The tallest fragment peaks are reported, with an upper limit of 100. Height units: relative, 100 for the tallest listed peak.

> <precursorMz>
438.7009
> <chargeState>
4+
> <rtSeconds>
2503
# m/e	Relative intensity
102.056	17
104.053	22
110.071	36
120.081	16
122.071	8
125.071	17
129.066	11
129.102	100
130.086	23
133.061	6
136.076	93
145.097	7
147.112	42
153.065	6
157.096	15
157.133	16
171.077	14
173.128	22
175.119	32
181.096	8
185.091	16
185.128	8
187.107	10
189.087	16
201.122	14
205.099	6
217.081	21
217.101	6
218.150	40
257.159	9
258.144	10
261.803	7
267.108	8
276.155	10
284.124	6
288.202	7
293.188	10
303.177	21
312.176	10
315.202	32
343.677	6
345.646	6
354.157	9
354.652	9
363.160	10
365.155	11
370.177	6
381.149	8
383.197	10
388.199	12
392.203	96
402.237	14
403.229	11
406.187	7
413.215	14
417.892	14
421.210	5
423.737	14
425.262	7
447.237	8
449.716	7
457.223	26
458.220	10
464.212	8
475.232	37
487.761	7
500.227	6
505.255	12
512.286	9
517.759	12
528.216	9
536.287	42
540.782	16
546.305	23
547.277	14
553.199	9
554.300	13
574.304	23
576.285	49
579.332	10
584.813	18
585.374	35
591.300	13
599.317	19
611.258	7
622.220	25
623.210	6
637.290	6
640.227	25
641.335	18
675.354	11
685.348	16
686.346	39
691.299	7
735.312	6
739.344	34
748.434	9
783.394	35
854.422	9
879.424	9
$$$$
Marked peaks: 147.112 y1, 276.155 y2, 413.215 y3, 512.286 y4, 599.317 y5, 686.346 y6, 343.677 y6++, 783.394 y7, 392.203 y7++, 261.803 y7+++, 449.716 y8++, 381.149 b3, 553.199 b5, 640.227 b6, 129.102 y1-H2O, 130.086 y1-NH3, 258.144 y2-H2O, 383.197 y7-H2O++, 591.300 y11-H2O++, 622.220 b6-H2O, 623.210 b6-NH3, 735.312 b7-H2O, 637.290 int PSSVHE, 102.056 immonium E, 110.071 immonium H
Best hit: DQHN(+0.98)GSLTDPSSVHEK - 95%
Elemental formula: C71H110N22O30
Precursor mass error: -0.8 ppm
Bonds covered: 11 of 15
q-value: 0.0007
Protein: Vacuole membrane protein 1 (Vmp1, Q99KU0)
Order taken from the database: D1-H3, N4-G5, L7-T8

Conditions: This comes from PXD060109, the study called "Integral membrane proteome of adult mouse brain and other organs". Sample source (organism): Mus musculus. Sample conditions: genotype: wild type; material: skeletal muscle; extract: integral membrane fraction (carbonate-extracted); time: adult. The digestion used trypsin.